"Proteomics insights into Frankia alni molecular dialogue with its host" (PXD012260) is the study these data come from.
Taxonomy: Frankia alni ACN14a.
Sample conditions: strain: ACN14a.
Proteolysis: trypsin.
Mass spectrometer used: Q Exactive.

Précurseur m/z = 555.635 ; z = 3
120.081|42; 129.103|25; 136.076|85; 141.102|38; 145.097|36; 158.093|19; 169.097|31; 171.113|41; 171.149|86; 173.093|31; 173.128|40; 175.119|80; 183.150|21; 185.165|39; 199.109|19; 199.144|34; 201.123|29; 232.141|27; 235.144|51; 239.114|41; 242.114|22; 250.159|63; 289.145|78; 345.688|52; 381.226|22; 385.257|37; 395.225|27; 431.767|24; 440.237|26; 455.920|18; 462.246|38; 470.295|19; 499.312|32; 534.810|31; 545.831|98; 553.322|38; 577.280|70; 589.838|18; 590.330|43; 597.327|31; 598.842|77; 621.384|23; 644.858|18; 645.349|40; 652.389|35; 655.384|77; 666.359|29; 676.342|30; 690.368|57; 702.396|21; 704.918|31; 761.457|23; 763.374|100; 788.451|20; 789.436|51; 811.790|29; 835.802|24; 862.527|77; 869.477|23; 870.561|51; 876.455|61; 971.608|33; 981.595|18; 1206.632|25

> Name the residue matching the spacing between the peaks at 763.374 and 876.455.
Spacing 113.081 -> leucine or isoleucine (L/I), residue mass 113.084.

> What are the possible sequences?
{"ARHPDLVISVDTWR": "99%"}

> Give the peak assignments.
[(158.093, "y1-NH3"), (175.119, "y1"), (289.145, "b5++"), (345.688, "b6++"), (395.225, "b7++"), (462.246, "y3"), (577.280, "b5"), (676.342, "y5"), (690.368, "b6"), (763.374, "y6"), (789.436, "b7"), (876.455, "y7")]

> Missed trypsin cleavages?
Yes: after R2 (1 in all).

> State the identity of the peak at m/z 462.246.
The peak at m/z 462.246 comes from y3, that is, the last 3 residues (TWR), charge 1+.

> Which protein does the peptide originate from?
Dihydropteroate synthase (folP, Q0RCV2), residues 120 to 133.

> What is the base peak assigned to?
The signal at m/z 763.374 corresponds to y6, namely the last 6 residues (SVDTWR), charge 1+.